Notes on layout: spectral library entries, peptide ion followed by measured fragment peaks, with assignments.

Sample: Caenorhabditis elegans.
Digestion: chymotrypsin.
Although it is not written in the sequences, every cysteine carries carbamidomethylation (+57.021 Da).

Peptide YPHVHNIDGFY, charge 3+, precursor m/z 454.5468
```text
119.049 | 8.4
120.081 | 62.6 = imm. F
123.044 | 7.0
129.102 | 2.4
136.076 | 100.0 = imm. Y
147.044 | 5.8
165.055 | 53.8
166.086 | 3.1
173.092 | 3.0
177.102 | 2.5
182.081 | 52.8 = y1+
182.129 | 2.1
200.139 | 6.4 = internal-NI-CO
209.140 | 3.2 = internal-HV-CO
228.134 | 3.2 = internal-NI
233.128 | 4.8 = a2+
235.119 | 9.5 = internal-PH
237.135 | 6.8 = internal-HV
252.109 | 5.6 = internal-HN
261.123 | 6.1 = b2+
286.139 | 1.7 = internal-IDG
301.164 | 1.9
334.188 | 3.2 = internal-PHV
349.691 | 2.3
351.177 | 3.2 = internal-VHN
356.183 | 7.0
360.682 | 3.0
365.193 | 2.6 = internal-HNI
374.193 | 3.7 = internal-HVH
378.675 | 1.5
379.173 | 4.7
402.188 | 2.4
443.251 | 1.7
460.240 | 2.1
469.257 | 2.2 = a4+
471.246 | 4.4 = internal-PHVH
488.237 | 6.0 = internal-HVHN
497.250 | 4.2 = b4+
537.241 | 6.0
556.299 | 2.3
573.325 | 11.0
579.288 | 2.2
585.289 | 15.3 = internal-PHVHN
601.320 | 1.8
606.314 | 4.3 = a5+
616.298 | 1.8 = b5-H2O+
634.309 | 11.8 = b5+
656.314 | 1.9
670.378 | 8.5
698.370 | 2.6 = internal-PHVHNI
716.347 | 10.1
720.353 | 1.6 = a6+
730.341 | 3.9 = b6-H2O+
748.352 | 26.7 = b6+
773.368 | 10.3
795.357 | 5.2
813.400 | 8.9
833.441 | 8.1
850.398 | 2.3
870.420 | 12.7
959.434 | 4.2 = b8-NH3+
975.464 | 8.5
1005.484 | 2.9 = a9+
1033.481 | 5.6 = b9+
```
Probability correct: 0.99